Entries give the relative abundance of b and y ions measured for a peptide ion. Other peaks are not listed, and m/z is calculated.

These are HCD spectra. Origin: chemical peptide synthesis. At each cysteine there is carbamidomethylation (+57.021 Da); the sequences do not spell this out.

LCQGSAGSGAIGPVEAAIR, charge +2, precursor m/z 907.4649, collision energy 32
175.119 17 y1
274.122 28 b2
288.203 4 y2
359.240 7 y3
402.181 7 b3
430.277 17 y4
459.202 5 b4
559.320 7 y5
658.388 3 y6
755.441 25 y7
812.462 100 y8
889.383 6 b10
925.547 36 y9
996.584 19 y10
1053.605 42 y11
1140.637 31 y12
1197.659 72 y13
1268.696 35 y14
1355.728 24 y15
1412.749 43 y16
1540.808 13 y17

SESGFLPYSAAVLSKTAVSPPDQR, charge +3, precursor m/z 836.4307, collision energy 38
175.119 14 y1
217.082 34 b2
303.178 100 y2
304.114 5 b3
306.659 2 y5²⁺
418.204 2 y3
508.204 9 b5
515.257 6 y4
612.310 35 y5
621.288 3 b6
699.342 27 y6
718.341 2 b7
798.410 16 y7
813.944 3 y16²⁺
869.448 15 y8
944.002 5 y18²⁺
970.495 24 y9
1098.590 10 y10
1185.622 25 y11
1298.706 24 y12
1397.775 8 y13
1468.812 6 y14
1539.849 2 y15
1626.881 3 y16

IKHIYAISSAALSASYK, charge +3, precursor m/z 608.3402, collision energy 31
147.113 46 y1
242.186 8 b2
310.176 19 y2
334.684 4 y6²⁺
363.719 15 b6²⁺
370.203 4 y7²⁺
379.245 7 b3
397.208 23 y3
420.261 16 b7²⁺
463.777 10 b8²⁺
468.245 23 y4
492.329 8 b4
507.293 19 b9²⁺
542.811 15 b10²⁺
555.277 85 y5
578.330 15 b11²⁺
634.872 6 b12²⁺
655.393 10 b5
668.361 86 y6
726.430 42 b6
739.398 100 y7
810.436 42 y8
839.514 18 b7
897.468 33 y9
926.546 10 b8
984.500 52 y10
1155.652 7 b11

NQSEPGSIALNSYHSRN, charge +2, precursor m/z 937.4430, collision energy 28
243.109 79 b2
289.162 3 y2
330.141 16 b3
376.194 15 y3
459.183 28 b4
513.253 17 y4
676.316 7 y5
708.355 65 y13²⁺
763.348 20 y6
813.374 10 b8
816.392 8 y15²⁺
871.416 4 b16²⁺
877.391 24 y7
880.422 5 y16²⁺
884.411 6 b9
990.475 13 y8
1061.512 37 y9
1174.596 12 y10
1261.628 6 y11
1318.650 8 y12
1415.703 100 y13
1544.745 5 y14
1631.777 8 y15

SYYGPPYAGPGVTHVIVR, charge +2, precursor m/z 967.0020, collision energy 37
175.119 23 y1
251.103 19 b2
274.187 9 y2
387.271 17 y3
414.166 4 b3
471.187 4 b4
486.340 10 y4
517.809 8 y10²⁺
553.327 6 y11²⁺
568.240 1 b5
623.399 15 y5
634.859 4 y12²⁺
665.293 2 b6
683.385 14 y13²⁺
724.446 23 y6
731.912 43 y14²⁺
760.423 2 y15²⁺
823.515 5 y7
899.393 1 b8
977.589 52 y9
1034.611 100 y10
1105.648 55 y11
1268.711 23 y12
1365.764 56 y13
1462.817 12 y14
1519.838 10 y15

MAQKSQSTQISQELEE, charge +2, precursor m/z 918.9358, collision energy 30
148.060 31 y1
203.085 24 b2
277.103 50 y2
331.143 56 b3
390.187 38 y3
459.238 48 b4
495.737 26 b9²⁺
519.230 19 y4
546.270 35 b5
595.795 15 b11²⁺
647.288 19 y5
659.825 15 b12²⁺
674.329 54 b6
724.346 68 b13²⁺
734.320 17 y6
761.361 32 b7
847.404 13 y7
862.409 26 b8
990.467 67 b9
1103.551 100 b10
1190.583 31 b11
1318.642 12 b12
1447.685 21 b13
1560.769 13 b14

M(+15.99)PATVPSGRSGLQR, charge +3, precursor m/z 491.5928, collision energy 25
175.119 3 y1
245.095 15 b2
316.133 9 b3
417.180 2 b4
430.738 1 y8²⁺
479.265 100 y9²⁺
516.249 2 b5
528.799 20 y10²⁺
579.323 68 y11²⁺
613.301 2 b6
614.841 70 y12²⁺
649.830 1 b13²⁺
663.368 61 y13²⁺